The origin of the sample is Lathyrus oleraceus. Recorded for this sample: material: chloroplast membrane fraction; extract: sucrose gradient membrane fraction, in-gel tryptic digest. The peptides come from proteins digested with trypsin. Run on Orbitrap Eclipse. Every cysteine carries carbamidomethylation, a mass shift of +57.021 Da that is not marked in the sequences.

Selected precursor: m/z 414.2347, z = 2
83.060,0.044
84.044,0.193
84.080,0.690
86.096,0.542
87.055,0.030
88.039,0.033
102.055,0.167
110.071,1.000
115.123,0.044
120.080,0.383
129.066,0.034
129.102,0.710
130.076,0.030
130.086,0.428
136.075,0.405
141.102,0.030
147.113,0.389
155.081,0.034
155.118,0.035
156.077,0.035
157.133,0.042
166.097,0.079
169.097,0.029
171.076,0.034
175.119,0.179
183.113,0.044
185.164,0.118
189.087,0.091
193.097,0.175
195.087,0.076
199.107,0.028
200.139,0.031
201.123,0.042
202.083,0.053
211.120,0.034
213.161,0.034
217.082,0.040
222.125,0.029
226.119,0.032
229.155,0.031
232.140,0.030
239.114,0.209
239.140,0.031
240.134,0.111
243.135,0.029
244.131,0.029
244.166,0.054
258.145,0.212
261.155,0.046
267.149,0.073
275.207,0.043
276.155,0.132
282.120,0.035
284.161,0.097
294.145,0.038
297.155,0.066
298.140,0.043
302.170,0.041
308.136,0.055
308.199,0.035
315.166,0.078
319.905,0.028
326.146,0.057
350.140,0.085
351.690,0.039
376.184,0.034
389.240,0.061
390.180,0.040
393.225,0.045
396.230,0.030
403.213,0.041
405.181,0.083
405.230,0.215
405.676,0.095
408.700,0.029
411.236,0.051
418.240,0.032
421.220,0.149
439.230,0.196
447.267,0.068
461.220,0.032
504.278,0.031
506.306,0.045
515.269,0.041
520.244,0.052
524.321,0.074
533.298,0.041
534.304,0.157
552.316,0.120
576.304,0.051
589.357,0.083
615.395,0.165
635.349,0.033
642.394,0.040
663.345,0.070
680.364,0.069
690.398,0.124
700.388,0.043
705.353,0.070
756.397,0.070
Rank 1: HTSLLEK
Confidence: high
Formula: C36H62N10O12; Share of listed intensity explained: 58%; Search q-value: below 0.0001; Neutral mass: 826.455 Da; Order taken from the database: none
Fragment assignments: {"imm H": 110.071, "y1-H2O": 129.102, "imm K-NH3": 84.080, "imm L/I": 86.096, "y1-NH3": 130.086, "y1": 147.113, "precursor-H2O^2": 405.230, "y2-H2O": 258.145, "b2": 239.114, "b4": 439.230, "imm E-H2O": 84.044, "imm E": 102.055, "b5-H2O": 534.304, "b4-H2O": 421.220, "y2": 276.155, "y6": 690.398, "b5": 552.316, "internal TSL-H2O": 284.161, "y5": 589.357, "a5": 524.321, "b6-H2O": 663.345, "y3": 389.240, "b3": 326.146, "b3-H2O": 308.136, "a4": 411.236, "internal TSL": 302.170, "a2": 211.120}